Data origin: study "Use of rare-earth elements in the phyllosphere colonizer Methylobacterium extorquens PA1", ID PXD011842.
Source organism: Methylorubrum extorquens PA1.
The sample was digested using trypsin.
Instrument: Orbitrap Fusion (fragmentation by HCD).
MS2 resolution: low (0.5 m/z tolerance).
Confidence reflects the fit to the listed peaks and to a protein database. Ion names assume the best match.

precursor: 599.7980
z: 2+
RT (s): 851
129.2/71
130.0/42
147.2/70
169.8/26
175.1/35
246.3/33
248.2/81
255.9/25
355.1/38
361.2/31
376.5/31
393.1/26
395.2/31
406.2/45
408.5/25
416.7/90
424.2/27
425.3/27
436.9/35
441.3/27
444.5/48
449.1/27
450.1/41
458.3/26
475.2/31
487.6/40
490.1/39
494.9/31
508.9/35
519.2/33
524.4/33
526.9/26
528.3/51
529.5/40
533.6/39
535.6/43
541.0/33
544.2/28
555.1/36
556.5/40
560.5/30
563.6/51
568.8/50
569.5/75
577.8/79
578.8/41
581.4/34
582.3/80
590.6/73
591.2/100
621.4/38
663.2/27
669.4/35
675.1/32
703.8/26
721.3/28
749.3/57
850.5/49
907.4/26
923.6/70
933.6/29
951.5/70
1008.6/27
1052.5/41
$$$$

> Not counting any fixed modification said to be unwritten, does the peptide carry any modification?
No modifications to list.

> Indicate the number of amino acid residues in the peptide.
10 residues in total.

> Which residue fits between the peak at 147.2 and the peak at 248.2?
Spacing 101.0 -> threonine (T), residue mass 101.0.

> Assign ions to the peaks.
147.2 y1 +K, 248.2 y2 +T, 450.1 y4 +TT, 490.1 b4, 621.4 b5 +M, 749.3 b6 +Q, 850.5 b7 +T, 951.5 b8 +T, 1052.5 b9 +T, 526.9 b9(2+), 129.2 y1-H2O, 933.6 b8-H2O, 591.2 p-H2O(2+)

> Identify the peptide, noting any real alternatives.
- AFRDMQTTTK (prob. 99%)

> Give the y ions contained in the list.
y1, y2 and y4.